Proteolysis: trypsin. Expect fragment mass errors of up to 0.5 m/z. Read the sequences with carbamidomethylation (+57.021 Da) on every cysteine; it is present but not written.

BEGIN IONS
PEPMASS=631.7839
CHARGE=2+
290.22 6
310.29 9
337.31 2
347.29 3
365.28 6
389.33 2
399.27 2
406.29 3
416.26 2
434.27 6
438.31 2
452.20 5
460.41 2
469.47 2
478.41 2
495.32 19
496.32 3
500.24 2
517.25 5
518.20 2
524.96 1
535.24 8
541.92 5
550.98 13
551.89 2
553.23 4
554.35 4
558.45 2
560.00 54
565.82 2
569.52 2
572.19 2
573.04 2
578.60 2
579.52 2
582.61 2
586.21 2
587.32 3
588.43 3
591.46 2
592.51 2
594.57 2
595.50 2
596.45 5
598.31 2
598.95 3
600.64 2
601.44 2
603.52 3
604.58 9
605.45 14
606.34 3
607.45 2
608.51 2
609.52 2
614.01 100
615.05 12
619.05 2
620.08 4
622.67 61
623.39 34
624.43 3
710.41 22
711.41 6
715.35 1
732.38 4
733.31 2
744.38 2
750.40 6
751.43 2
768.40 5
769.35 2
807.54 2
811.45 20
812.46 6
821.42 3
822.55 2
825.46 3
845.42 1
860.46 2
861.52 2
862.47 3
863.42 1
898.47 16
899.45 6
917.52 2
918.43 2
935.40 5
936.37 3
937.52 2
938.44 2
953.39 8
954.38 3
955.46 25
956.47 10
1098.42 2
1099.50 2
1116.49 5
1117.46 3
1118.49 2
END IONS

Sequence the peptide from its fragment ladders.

The precursor ion at m/z 631.7839 carries charge 2+, so its neutral mass is 1261.553 Da.

Series: y; read from: C-terminus; start: water plus a proton (19.018):
y2 310.29: +291.27 = a gap (could be C(+57.02) + M, or K/Q + Y, in either order)
y3 438.31: +128.02 = K/Q
y4 495.32: +57.01 = G
y5 623.39: +128.07 = K/Q
y6 710.41: +87.02 = S
y7 811.45: +101.04 = T
y8 898.47: +87.02 = S
y9 955.46: +56.99 = G
How far from the last y ion to MH+? 307.10 = a gap (could be C(+57.02) + F, or C(+57.02) + M(+15.99), in either order)

b series, N-terminal residue first, counted from a proton (1.007):
b(n) 365.28: +364.27 = an unread stretch
b(n) 452.20: +86.92 = S
b(n) 553.23: +101.03 = T
b(n) 768.40: +215.17 = a gap (could be K/Q + S, or N + T, in either order)
b(n) 825.46: +57.06 = G
b(n) 953.39: +127.93 = K/Q
b(n) 1116.49: +163.10 = Y
MH+ less water exceeds the last b ion by 128.06, corresponding to K/Q

These steps get as far as [307.10 Da]GSTS(K/Q)G(K/Q)Y(K/Q), leaving the gaps open.

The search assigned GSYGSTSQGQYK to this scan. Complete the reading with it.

307.10 = GSY (calculated 307.117)
Total: 1261.557 Da calculated, 1261.553 Da from the precursor.

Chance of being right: 0.99
Interpreted peaks:
mz,ion
290.22,b3-H2O
310.29,y2
347.29,b4-H2O
365.28,b4
406.29,y7^2+
434.27,b5-H2O
438.31,y3
452.20,b5
495.32,y4
496.32,y4 isotope
535.24,b6-H2O
550.98,y10-H2O^2+
553.23,b6
560.00,y10^2+
605.45,y5-H2O
622.67,parent-H2O^2+
623.39,y5
624.43,y5 isotope
710.41,y6
711.41,y6 isotope
750.40,b8-H2O
768.40,b8
769.35,b8 isotope
811.45,y7
812.46,y7 isotope
825.46,b9
898.47,y8
899.45,y8 isotope
935.40,b10-H2O
953.39,b10
954.38,b10 isotope
955.46,y9
956.47,y9 isotope
1116.49,b11
1117.46,b11 isotope